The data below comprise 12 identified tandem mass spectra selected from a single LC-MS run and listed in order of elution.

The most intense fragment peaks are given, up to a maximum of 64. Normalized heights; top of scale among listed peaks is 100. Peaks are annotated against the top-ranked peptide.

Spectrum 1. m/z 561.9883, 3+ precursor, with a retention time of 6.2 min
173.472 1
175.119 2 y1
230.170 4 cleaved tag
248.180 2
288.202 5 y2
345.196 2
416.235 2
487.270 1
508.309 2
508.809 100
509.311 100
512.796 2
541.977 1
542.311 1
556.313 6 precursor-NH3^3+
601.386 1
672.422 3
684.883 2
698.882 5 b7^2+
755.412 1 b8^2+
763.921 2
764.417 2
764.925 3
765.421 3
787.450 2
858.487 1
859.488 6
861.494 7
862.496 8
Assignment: [+229.1629]-K[+229.1629]HEREEELR, probability 0.90
Mods: a TMT 6/10/11-plex tag on the N-terminus and a TMT 6/10/11-plex tag on K1
Error: -2.3 ppm
Bonds covered: 2 of 8

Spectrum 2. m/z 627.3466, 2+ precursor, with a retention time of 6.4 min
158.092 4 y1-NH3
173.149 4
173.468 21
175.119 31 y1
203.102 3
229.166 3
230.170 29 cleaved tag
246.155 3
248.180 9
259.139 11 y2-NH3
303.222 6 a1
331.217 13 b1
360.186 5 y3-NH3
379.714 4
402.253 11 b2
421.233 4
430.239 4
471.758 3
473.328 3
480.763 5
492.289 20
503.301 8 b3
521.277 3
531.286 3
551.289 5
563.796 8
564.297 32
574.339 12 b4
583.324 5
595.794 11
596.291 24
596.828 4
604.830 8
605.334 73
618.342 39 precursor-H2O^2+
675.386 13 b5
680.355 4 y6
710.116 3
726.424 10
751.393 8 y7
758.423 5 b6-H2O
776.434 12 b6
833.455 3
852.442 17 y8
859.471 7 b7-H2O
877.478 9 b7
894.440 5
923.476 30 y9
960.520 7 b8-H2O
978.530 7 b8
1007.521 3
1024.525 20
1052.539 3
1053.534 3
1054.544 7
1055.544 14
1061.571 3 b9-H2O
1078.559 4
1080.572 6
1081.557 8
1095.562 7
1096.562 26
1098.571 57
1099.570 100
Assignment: [+229.1629]-TATATTTTTR, probability 0.99
Mods: a TMT 6/10/11-plex tag on the N-terminus
Error: -3.1 ppm
Bonds covered: 9 of 9

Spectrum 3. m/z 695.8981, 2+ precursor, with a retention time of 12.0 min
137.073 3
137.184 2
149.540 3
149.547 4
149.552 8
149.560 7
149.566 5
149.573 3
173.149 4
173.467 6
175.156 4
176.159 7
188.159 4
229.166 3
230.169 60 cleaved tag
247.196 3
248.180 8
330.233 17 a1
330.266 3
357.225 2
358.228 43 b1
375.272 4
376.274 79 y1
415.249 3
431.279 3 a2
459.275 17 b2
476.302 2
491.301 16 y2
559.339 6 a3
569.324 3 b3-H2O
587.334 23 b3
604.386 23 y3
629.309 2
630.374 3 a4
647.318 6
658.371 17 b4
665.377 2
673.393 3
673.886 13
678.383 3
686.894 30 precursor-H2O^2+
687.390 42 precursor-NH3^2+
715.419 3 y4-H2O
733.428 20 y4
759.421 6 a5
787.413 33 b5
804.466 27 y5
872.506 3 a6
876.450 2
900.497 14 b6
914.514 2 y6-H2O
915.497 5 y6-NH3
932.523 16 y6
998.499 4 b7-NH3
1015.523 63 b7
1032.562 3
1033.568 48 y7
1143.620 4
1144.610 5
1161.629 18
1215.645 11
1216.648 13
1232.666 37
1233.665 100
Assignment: [+229.1629]-QTQAELDK[+229.1629], probability 0.99
Mods: a TMT 6/10/11-plex tag on the N-terminus and a TMT 6/10/11-plex tag on K8
Error: -3.8 ppm
Bonds covered: 7 of 7

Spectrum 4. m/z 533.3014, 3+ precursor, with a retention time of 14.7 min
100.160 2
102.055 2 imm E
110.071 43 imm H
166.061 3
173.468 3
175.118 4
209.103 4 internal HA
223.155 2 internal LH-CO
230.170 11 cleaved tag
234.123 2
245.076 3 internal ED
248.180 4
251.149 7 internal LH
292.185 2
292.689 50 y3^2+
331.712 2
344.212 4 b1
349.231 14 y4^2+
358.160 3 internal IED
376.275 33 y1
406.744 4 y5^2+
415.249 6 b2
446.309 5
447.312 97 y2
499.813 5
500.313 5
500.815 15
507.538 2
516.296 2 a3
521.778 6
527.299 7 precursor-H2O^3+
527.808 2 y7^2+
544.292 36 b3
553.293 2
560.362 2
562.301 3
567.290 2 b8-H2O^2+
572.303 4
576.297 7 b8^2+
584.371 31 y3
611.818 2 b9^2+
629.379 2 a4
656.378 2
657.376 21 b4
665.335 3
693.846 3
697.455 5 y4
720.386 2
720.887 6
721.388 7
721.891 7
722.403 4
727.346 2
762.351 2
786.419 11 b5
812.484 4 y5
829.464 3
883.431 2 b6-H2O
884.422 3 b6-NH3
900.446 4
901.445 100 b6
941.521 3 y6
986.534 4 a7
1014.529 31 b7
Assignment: [+229.1629]-NAEIEDLHAK[+229.1629], probability 0.99
Mods: a TMT 6/10/11-plex tag on the N-terminus and a TMT 6/10/11-plex tag on K10
Error: -3.3 ppm
Bonds covered: 9 of 9

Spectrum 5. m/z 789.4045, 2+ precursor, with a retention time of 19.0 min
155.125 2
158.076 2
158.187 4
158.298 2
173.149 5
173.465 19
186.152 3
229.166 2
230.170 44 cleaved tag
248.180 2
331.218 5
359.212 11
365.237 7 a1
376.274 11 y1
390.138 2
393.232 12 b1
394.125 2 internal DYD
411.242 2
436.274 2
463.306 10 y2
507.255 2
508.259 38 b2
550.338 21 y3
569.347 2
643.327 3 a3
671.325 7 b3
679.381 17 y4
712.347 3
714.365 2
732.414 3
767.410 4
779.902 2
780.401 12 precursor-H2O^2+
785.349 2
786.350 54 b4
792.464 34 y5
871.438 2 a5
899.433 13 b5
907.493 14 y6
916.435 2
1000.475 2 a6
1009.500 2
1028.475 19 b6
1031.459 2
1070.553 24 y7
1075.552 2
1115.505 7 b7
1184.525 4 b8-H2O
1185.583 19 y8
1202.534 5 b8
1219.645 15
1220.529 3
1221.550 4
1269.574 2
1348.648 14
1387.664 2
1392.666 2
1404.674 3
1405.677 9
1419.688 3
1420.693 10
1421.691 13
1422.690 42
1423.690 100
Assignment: [+229.1629]-YDYDIESSK[+229.1629], probability 0.99
Mods: a TMT 6/10/11-plex tag on the N-terminus and a TMT 6/10/11-plex tag on K9
Error: -5.2 ppm
Bonds covered: 8 of 8
Looks chimeric with: [+229.1629]-EPLYLGNAGTASR, charge 2, m/z 789.43; its peaks: b3 569.347, b4 732.414, y10 1009.500, y12 1219.645

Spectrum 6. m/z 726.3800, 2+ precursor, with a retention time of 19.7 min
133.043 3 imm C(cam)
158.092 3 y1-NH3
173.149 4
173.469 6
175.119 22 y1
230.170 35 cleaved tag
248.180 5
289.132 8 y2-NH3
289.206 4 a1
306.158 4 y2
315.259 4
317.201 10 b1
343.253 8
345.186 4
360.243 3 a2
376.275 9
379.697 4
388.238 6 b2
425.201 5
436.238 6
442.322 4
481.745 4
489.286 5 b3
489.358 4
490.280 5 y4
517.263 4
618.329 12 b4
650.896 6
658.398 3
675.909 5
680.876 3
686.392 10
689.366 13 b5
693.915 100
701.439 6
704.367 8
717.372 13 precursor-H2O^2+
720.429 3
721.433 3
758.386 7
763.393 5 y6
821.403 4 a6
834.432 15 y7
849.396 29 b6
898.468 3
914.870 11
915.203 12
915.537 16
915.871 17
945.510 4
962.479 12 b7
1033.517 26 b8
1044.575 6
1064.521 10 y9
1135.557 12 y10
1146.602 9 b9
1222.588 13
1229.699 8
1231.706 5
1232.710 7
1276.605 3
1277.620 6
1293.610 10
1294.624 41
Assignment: [+229.1629]-SATEAC[+57.0215]IAIMR, probability 0.99
Mods: a TMT 6/10/11-plex tag on the N-terminus and carbamidomethylation on C6
Error: -1.4 ppm
Bonds covered: 10 of 10

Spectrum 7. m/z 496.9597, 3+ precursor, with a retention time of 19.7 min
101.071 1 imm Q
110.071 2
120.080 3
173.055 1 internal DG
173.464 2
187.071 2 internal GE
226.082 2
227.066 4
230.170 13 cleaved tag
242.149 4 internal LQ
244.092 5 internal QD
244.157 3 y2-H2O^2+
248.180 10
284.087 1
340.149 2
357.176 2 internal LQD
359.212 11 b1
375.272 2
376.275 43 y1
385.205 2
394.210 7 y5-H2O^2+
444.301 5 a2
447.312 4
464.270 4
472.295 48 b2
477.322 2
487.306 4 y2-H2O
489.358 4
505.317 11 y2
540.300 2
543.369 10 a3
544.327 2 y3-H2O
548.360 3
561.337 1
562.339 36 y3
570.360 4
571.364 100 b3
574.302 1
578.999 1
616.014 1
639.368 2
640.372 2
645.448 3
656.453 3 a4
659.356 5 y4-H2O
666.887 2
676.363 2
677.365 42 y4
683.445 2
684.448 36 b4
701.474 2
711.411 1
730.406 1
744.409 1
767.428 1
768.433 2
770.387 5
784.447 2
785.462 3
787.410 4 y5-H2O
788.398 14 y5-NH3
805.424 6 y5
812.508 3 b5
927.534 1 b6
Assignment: [+229.1629]-ELVLQDGEK[+229.1629], probability 0.99
Mods: a TMT 6/10/11-plex tag on the N-terminus and a TMT 6/10/11-plex tag on K9
Error: -1.9 ppm
Bonds covered: 8 of 8

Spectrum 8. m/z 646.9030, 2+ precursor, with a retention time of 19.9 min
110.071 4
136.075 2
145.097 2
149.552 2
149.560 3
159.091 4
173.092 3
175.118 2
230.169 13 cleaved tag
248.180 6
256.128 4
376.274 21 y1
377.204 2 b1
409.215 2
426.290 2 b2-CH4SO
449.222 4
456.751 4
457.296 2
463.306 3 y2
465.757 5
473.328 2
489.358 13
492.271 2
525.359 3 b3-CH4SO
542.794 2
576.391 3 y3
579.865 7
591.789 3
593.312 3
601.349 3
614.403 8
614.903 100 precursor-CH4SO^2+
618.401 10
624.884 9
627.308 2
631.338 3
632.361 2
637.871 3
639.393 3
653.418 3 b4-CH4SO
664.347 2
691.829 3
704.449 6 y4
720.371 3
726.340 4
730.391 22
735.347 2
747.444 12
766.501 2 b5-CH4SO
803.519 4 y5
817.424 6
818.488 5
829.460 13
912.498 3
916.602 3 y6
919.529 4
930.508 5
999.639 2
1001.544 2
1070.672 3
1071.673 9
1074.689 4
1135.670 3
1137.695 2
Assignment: [+229.1629]-M[+15.9949]LVQLSK[+229.1629], probability 0.90
Mods: a TMT 6/10/11-plex tag on the N-terminus, oxidation on M1 and a TMT 6/10/11-plex tag on K7
Error: -1.9 ppm
Bonds covered: 6 of 6

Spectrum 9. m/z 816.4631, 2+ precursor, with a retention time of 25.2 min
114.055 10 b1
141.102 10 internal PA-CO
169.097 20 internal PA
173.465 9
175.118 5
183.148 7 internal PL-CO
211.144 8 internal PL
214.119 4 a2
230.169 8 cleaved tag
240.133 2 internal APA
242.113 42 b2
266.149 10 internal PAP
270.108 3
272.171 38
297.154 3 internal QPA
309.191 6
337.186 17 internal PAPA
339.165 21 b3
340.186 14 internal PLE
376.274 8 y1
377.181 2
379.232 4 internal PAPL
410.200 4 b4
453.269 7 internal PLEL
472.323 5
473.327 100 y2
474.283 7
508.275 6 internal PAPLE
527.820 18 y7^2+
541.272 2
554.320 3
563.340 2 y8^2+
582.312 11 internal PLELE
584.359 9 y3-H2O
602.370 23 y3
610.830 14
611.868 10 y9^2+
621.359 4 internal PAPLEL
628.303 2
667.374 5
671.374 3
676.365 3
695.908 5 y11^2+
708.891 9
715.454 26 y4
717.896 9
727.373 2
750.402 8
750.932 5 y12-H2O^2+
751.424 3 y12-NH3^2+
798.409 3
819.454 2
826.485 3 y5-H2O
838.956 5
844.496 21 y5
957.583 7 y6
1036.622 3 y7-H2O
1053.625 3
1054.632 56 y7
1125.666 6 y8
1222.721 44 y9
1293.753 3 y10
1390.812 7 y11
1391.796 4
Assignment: [+42.0106]-AQPAPAPLELEPK[+229.1629], probability 0.99
Mods: acetylation on the N-terminus and a TMT 6/10/11-plex tag on K13
Error: -1.0 ppm
Bonds covered: 12 of 12

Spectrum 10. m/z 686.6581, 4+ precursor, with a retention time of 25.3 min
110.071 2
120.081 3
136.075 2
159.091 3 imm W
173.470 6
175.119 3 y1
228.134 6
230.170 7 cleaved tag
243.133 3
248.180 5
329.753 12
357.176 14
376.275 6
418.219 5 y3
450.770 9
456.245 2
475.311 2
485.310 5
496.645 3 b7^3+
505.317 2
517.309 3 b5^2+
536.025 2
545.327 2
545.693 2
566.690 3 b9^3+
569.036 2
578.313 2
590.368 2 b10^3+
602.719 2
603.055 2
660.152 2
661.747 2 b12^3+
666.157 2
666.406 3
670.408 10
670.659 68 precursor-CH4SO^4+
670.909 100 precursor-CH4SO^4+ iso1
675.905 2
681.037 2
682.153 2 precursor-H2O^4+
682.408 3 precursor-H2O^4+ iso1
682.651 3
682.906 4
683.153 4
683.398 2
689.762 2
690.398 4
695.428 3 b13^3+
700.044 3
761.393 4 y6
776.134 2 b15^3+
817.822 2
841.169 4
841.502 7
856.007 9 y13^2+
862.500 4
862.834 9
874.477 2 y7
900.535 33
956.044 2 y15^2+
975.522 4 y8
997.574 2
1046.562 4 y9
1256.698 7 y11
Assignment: [+229.1629]-K[+229.1629]VM[+15.9949]AEPK[+229.1629]PIATLTLEGWR, probability 0.99
Mods: a TMT 6/10/11-plex tag on the N-terminus, a TMT 6/10/11-plex tag on K1, oxidation on M3 and a TMT 6/10/11-plex tag on K7
Error: -1.5 ppm
Bonds covered: 10 of 17

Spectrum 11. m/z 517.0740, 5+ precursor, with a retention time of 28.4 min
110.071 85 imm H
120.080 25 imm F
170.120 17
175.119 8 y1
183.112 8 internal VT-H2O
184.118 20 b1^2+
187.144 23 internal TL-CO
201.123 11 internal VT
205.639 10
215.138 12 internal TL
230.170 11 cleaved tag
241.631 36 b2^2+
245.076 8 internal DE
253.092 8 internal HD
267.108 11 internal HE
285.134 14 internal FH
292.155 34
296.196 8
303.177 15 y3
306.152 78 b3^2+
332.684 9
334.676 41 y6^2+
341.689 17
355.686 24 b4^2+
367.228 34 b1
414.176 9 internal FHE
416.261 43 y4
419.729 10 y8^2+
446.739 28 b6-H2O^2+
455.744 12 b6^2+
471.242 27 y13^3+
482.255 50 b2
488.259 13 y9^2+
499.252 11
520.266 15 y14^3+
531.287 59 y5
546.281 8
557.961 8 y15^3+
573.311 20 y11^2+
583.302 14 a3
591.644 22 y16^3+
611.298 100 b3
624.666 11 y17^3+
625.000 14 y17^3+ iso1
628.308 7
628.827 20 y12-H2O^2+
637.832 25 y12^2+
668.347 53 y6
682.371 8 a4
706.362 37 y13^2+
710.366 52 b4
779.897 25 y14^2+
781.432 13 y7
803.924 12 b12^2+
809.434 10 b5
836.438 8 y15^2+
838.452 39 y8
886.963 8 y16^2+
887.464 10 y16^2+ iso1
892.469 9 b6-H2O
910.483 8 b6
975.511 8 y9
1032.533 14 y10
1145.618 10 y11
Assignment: [+229.1629]-HDEVVTLFHELGHGIHDLAGR, probability 0.99
Mods: a TMT 6/10/11-plex tag on the N-terminus
Error: -2.5 ppm
Bonds covered: 19 of 20

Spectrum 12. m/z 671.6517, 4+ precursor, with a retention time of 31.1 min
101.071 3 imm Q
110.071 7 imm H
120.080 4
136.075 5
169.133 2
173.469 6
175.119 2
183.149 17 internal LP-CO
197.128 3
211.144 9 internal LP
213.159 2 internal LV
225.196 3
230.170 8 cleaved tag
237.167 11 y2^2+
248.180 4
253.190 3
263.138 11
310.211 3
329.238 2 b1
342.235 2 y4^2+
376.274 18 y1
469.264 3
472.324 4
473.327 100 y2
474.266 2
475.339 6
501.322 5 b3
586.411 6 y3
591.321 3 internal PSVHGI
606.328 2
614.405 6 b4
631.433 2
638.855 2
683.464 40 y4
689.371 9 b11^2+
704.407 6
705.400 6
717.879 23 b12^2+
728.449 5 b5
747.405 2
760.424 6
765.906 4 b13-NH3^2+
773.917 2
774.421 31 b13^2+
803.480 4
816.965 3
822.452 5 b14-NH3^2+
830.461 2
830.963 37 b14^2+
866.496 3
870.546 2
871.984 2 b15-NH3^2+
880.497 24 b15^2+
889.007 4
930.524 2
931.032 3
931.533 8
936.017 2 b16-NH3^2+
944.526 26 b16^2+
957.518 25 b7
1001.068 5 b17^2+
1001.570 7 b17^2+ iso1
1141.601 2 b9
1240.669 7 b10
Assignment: [+229.1629]-VTALNNDPSVHGILVQLPLPK[+229.1629], probability 0.99
Mods: a TMT 6/10/11-plex tag on the N-terminus and a TMT 6/10/11-plex tag on K21
Error: -2.3 ppm
Bonds covered: 17 of 20

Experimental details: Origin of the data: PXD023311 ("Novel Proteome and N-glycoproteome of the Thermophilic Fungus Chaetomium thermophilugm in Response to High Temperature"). organism=Thermochaetoides thermophila. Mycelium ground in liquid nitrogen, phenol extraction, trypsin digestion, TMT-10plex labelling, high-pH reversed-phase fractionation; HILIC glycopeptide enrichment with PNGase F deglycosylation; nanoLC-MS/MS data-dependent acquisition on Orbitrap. The sample: strain: CGMCC 3.17990; material: mycelium; medium: CCM medium; time: 3 days growth; temperature: 30, 50 and 55 °C mixed in one TMT set; fraction: 6. The protease used was trypsin. These are HCD spectra acquired on Q Exactive Plus.